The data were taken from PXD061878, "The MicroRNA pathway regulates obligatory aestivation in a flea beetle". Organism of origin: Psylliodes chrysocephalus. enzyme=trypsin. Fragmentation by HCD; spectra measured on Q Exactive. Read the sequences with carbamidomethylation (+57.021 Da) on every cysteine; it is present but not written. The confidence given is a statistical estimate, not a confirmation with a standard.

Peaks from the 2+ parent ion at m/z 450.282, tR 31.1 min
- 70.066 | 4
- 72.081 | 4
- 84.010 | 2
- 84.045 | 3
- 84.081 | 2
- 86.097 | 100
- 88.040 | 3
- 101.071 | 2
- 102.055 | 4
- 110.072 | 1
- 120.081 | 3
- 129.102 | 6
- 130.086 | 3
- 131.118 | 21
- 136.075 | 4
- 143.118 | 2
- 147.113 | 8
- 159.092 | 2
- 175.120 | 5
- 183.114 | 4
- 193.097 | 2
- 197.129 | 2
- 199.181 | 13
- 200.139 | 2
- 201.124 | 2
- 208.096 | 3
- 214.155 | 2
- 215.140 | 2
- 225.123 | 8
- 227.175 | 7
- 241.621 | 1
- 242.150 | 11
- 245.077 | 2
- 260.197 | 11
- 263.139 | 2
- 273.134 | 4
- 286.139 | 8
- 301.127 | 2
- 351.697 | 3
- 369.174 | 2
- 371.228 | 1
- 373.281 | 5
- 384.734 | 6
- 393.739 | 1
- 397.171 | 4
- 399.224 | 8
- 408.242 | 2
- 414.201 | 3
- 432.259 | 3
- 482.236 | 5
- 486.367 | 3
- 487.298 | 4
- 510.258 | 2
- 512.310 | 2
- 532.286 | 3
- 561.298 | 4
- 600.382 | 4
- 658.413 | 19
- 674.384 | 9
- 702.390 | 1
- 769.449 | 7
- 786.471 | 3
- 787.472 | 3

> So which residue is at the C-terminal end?
K, lysine.

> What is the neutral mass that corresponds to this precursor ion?
898.549 Da, found by subtracting 1.00728 from the m/z and multiplying the difference by 2.

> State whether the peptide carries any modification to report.
None.

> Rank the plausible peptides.
LQGDIILK [firm, 99%]

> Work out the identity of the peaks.
immonium Q-NH3 = 84.045, immonium K-NH3 = 84.081, immonium L/I = 86.097, immonium D = 88.040, immonium Q = 101.071, y1-H2O+ = 129.102, y1-NH3+ = 130.086, y1+ = 147.113, internal II-CO = 199.181, a2+ = 214.155, b2-NH3+ = 225.123, internal II = 227.175, b2+ = 242.150, y2+ = 260.197, internal GDI = 286.139, y3+ = 373.281, y7-H2O++ = 384.734, y7++ = 393.739, b4-NH3+ = 397.171, internal GDII = 399.224, b4+ = 414.201, y4+ = 486.367, b5-NH3+ = 510.258, y6+ = 658.413, y7-NH3+ = 769.449, y7+ = 786.471

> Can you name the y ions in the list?
y1, y2, y3, y4, y6 and y7.

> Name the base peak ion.
Peak at m/z 86.097, assigned immonium L/I: the immonium ion of leucine or isoleucine.

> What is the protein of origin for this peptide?
Cytochrome P450 (PSYICH_LOCUS4892, A0A9P0CI13), residues 539 to 546.

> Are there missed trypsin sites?
None present.